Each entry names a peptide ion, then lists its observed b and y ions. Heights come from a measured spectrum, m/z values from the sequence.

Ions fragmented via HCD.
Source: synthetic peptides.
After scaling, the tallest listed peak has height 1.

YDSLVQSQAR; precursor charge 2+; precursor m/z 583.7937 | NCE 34
Mz 175.119 Int 0.249 y1
Mz 246.156 Int 0.057 y2
Mz 279.098 Int 0.450 b2
Mz 344.690 Int 0.021 y6^2
Mz 366.130 Int 0.286 b3
Mz 374.215 Int 0.048 y3
Mz 461.247 Int 0.367 y4
Mz 479.214 Int 0.026 b4
Mz 589.305 Int 0.917 y5
Mz 688.374 Int 1.000 y6
Mz 801.458 Int 0.234 y7
Mz 888.490 Int 0.610 y8
Mz 1003.517 Int 0.314 y9

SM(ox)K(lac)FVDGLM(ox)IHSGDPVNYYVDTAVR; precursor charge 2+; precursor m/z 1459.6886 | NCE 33
Mz 175.119 Int 0.163 y1
Mz 274.187 Int 0.023 y2
Mz 345.224 Int 0.061 y3
Mz 435.191 Int 0.202 b3
Mz 446.272 Int 0.475 y4
Mz 561.299 Int 0.109 y5
Mz 582.259 Int 0.119 b4
Mz 660.367 Int 0.039 y6
Mz 681.328 Int 0.048 b5
Mz 706.346 Int 0.026 y12^2
Mz 796.355 Int 0.023 b6
Mz 823.431 Int 0.124 y7
Mz 846.902 Int 0.077 y15^2
Mz 986.494 Int 0.090 y8
Mz 1062.015 Int 0.084 y19^2
Mz 1100.537 Int 0.122 y9
Mz 1113.495 Int 0.041 b9
Mz 1119.528 Int 0.034 y20^2
Mz 1296.658 Int 1.000 y11
Mz 1411.685 Int 0.069 y12
Mz 1468.707 Int 0.184 y13
Mz 1555.739 Int 0.224 y14
Mz 1692.798 Int 0.207 y15
Mz 1805.882 Int 0.042 y16

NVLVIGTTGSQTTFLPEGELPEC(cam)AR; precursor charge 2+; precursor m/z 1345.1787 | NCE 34
Mz 175.119 Int 0.165 y1
Mz 214.119 Int 0.527 b2
Mz 327.203 Int 1.000 b3
Mz 406.187 Int 0.080 y3
Mz 426.271 Int 0.364 b4
Mz 539.355 Int 0.058 b5
Mz 632.282 Int 0.439 y5
Mz 745.366 Int 0.196 y6
Mz 931.430 Int 0.154 y8
Mz 1157.526 Int 0.930 y10
Mz 1270.610 Int 0.204 y11
Mz 1417.678 Int 0.113 y12
Mz 1518.726 Int 0.110 y13

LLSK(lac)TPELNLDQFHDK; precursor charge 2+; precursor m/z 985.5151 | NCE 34
Mz 147.113 Int 0.056 y1
Mz 227.175 Int 0.192 b2
Mz 262.140 Int 0.045 y2
Mz 314.207 Int 0.043 b3
Mz 399.199 Int 0.156 y3
Mz 514.324 Int 0.036 b4
Mz 546.267 Int 0.099 y4
Mz 615.371 Int 0.063 b5
Mz 674.326 Int 0.181 y5
Mz 678.333 Int 0.104 y11^2
Mz 728.857 Int 0.033 y12^2
Mz 789.353 Int 0.146 y6
Mz 902.437 Int 0.117 y7
Mz 1016.480 Int 0.163 y8
Mz 1129.564 Int 0.147 y9
Mz 1258.606 Int 0.060 y10
Mz 1355.659 Int 1.000 y11
Mz 1456.707 Int 0.196 y12
Mz 1656.823 Int 0.016 y13
Mz 1743.855 Int 0.041 y14

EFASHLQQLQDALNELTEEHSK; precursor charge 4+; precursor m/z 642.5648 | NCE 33
Mz 147.113 Int 0.117 y1
Mz 234.145 Int 0.187 y2
Mz 277.118 Int 0.056 b2
Mz 365.672 Int 0.060 y6^2
Mz 371.204 Int 0.272 y3
Mz 407.198 Int 0.034 b7^2
Mz 422.214 Int 0.046 y7^2
Mz 471.227 Int 0.037 b8^2
Mz 500.246 Int 0.195 y4
Mz 527.769 Int 0.027 b9^2
Mz 543.757 Int 0.098 y9^2
Mz 591.799 Int 0.051 b10^2
Mz 600.299 Int 0.075 y10^2
Mz 629.289 Int 0.284 y5
Mz 635.817 Int 0.051 y11^2
Mz 649.312 Int 0.079 b11^2
Mz 684.831 Int 0.083 b12^2
Mz 685.330 Int 0.125 b6
Mz 693.331 Int 0.112 y12^2
Mz 730.337 Int 1.000 y6
Mz 757.360 Int 0.049 y13^2
Mz 813.389 Int 0.124 b7
Mz 813.403 Int 0.124 y21^3
Mz 813.902 Int 0.031 y14^2
Mz 843.421 Int 0.584 y7
Mz 941.448 Int 0.131 b8
Mz 972.463 Int 0.348 y8
Mz 1086.506 Int 0.654 y9
Mz 1182.590 Int 0.045 b10
Mz 1199.590 Int 0.160 y10
Mz 1270.627 Int 0.083 y11
Mz 1297.617 Int 0.021 b11
Mz 1368.654 Int 0.043 b12
Mz 1385.654 Int 0.105 y12

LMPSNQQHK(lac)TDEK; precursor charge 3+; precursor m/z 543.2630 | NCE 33
Mz 147.113 Int 0.167 y1
Mz 245.132 Int 0.188 b2
Mz 276.155 Int 0.314 y2
Mz 492.230 Int 0.208 y4
Mz 600.286 Int 0.166 y9^2
Mz 643.802 Int 0.311 y10^2
Mz 692.329 Int 1.000 y11^2
Mz 829.405 Int 0.219 y6
Mz 957.464 Int 0.098 y7
Mz 1199.565 Int 0.092 y9

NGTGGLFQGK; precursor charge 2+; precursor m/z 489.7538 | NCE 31
Mz 147.113 Int 0.526 y1
Mz 172.072 Int 0.292 b2
Mz 204.134 Int 0.368 y2
Mz 273.119 Int 0.176 b3
Mz 296.676 Int 0.020 y5^2
Mz 325.187 Int 0.010 y6^2
Mz 332.193 Int 0.236 y3
Mz 387.162 Int 0.039 b5
Mz 432.732 Int 0.014 y9^2
Mz 479.261 Int 0.364 y4
Mz 500.246 Int 0.059 b6
Mz 592.345 Int 0.177 y5
Mz 647.315 Int 0.005 b7
Mz 706.388 Int 1.000 y7
Mz 775.373 Int 0.007 b8
Mz 807.436 Int 0.244 y8
Mz 864.457 Int 0.098 y9

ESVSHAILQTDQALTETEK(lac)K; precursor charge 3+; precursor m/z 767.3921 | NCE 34
Mz 147.113 Int 0.365 y1
Mz 217.082 Int 0.181 b2
Mz 347.229 Int 0.565 y2
Mz 476.271 Int 0.155 y3
Mz 483.256 Int 0.054 b9^2
Mz 533.780 Int 0.070 b10^2
Mz 540.241 Int 0.088 b5
Mz 577.319 Int 0.478 y4
Mz 591.293 Int 0.105 b11^2
Mz 611.278 Int 0.480 b6
Mz 655.323 Int 0.068 b12^2
Mz 690.841 Int 0.103 b13^2
Mz 706.362 Int 0.674 y5
Mz 724.362 Int 0.793 b7
Mz 807.409 Int 1.000 y6
Mz 837.446 Int 0.431 b8
Mz 920.494 Int 0.751 y7
Mz 965.505 Int 0.398 b9
Mz 991.531 Int 0.520 y8
Mz 1066.553 Int 0.081 b10
Mz 1119.589 Int 0.139 y9
Mz 1181.580 Int 0.227 b11
Mz 1234.616 Int 0.260 y10
Mz 1309.638 Int 0.087 b12
Mz 1335.664 Int 0.157 y11
Mz 1380.675 Int 0.088 b13